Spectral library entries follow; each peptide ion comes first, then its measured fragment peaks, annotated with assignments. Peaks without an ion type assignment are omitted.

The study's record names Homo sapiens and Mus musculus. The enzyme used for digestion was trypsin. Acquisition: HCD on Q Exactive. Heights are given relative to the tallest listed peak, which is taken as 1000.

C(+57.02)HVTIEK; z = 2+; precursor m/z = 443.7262
102.055 <226> (E immonium)
110.071 <357> (H immonium)
129.102 <1000> (y1-H2O)
130.086 <411> (y1-NH3)
147.113 <593> (y1)
258.144 <265> (y2-H2O)
276.156 <158> (y2)
298.097 <378> (b2)
363.711 <172> (y6 2+)
397.165 <179> (b3)
434.720 <92> (precursor-H2O 2+)
435.215 <85> (precursor-NH3 2+)
480.203 <101> (b4-H2O)
490.287 <100> (y4)
498.213 <119> (b4)
589.357 <155> (y5)
593.288 <111> (b5-H2O)
Assignment confidence: 99%